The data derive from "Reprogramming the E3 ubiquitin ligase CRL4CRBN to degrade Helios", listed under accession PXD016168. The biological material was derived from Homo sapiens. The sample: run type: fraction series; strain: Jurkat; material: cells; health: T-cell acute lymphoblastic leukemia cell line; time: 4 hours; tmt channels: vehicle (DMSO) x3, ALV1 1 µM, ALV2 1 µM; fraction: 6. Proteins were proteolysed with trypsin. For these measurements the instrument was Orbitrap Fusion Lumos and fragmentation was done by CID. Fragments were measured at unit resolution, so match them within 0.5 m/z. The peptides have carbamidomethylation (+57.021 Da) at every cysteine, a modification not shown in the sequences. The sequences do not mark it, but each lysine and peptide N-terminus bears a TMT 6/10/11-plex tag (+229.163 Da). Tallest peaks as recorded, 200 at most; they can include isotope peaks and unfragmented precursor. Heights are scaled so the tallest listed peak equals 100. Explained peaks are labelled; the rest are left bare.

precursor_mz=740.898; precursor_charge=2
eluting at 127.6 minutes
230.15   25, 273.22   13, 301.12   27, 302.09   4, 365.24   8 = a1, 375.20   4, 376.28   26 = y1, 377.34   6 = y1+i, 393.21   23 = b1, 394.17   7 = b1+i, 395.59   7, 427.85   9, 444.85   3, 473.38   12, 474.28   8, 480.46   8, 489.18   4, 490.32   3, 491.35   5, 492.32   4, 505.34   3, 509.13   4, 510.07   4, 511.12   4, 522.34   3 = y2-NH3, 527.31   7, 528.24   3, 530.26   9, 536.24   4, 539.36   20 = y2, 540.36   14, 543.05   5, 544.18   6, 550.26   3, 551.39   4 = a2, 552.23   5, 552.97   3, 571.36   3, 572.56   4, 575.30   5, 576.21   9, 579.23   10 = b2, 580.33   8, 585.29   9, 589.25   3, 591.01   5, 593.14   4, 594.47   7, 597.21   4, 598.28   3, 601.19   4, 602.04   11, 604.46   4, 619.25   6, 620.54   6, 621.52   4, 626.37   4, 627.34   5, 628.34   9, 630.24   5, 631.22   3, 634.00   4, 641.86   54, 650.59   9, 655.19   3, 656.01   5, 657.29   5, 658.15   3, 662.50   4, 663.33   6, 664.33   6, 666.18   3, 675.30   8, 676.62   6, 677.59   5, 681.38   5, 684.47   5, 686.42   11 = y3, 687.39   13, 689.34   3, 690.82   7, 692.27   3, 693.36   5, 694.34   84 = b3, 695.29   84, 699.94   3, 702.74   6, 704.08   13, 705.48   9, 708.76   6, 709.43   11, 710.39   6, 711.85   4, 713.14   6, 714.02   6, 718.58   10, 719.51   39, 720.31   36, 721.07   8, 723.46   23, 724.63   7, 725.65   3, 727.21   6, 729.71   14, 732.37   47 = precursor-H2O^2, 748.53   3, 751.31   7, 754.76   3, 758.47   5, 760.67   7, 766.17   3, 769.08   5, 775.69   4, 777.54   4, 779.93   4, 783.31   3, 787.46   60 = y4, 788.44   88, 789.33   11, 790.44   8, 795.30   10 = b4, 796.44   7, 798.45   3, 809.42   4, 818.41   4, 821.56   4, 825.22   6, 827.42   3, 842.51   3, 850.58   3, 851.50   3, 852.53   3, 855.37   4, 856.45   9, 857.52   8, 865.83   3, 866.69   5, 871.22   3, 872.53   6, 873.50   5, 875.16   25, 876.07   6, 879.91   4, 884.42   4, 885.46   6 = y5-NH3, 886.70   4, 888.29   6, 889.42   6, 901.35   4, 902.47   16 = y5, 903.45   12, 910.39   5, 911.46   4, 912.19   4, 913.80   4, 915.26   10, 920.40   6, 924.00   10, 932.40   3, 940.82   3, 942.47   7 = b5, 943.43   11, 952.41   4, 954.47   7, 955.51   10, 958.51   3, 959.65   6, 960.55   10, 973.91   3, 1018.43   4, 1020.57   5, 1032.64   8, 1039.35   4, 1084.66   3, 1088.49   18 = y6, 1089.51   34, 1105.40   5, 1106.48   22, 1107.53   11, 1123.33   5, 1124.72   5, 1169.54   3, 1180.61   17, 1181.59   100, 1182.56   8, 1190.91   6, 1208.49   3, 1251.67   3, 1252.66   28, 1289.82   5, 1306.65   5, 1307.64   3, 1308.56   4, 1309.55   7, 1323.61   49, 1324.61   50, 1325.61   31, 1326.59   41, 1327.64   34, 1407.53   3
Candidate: YWDTFYK
Posterior probability: 99%
Modifications: only the fixed ones
Formula: C68[13C]8H103N11[15N]2O17
Theoretical neutral mass: 1479.7804 Da
Backbone bonds with an ion: 6 of 6
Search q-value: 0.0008
Organism: Homo sapiens
Order not fixed by the main ion series: none